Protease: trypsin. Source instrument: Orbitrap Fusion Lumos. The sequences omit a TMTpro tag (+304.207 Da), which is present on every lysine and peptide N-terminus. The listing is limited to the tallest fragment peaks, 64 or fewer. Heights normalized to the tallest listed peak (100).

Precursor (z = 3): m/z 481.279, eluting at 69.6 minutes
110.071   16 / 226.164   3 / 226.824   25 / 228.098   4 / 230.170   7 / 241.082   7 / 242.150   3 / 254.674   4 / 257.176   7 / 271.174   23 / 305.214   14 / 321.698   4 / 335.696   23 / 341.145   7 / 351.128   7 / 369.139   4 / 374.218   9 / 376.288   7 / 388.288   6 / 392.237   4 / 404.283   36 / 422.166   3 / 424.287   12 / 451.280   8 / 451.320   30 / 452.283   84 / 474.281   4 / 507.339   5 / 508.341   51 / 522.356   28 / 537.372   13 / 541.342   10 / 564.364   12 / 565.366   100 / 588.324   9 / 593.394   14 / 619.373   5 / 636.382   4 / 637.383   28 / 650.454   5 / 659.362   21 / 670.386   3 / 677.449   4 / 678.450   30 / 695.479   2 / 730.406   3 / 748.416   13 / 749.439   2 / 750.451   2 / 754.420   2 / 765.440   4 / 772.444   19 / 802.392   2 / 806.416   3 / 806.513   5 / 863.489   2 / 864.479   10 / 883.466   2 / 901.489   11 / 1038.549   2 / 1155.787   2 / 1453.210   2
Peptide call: VHELANWLR [confident]
PTMs: only the fixed ones; Molecular formula: C60[13C]7H105N17[15N]2O16; Monoisotopic mass: 1440.8162 Da; Bond coverage: 6 of 8; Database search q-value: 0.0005; Neutral mass: 1440.815 Da; Residues the ladder does not order: W7-R9
Interpreted peaks:
mz,ion
110.07,immonium H
271.17,b2^2
305.21,intact tag
335.70,b3^2
376.29,a1
392.24,b4^2
404.28,b1
474.28,y3
541.34,b2
588.32,y4
659.36,y5
670.39,b3
772.44,y6
901.49,y7
1038.55,y8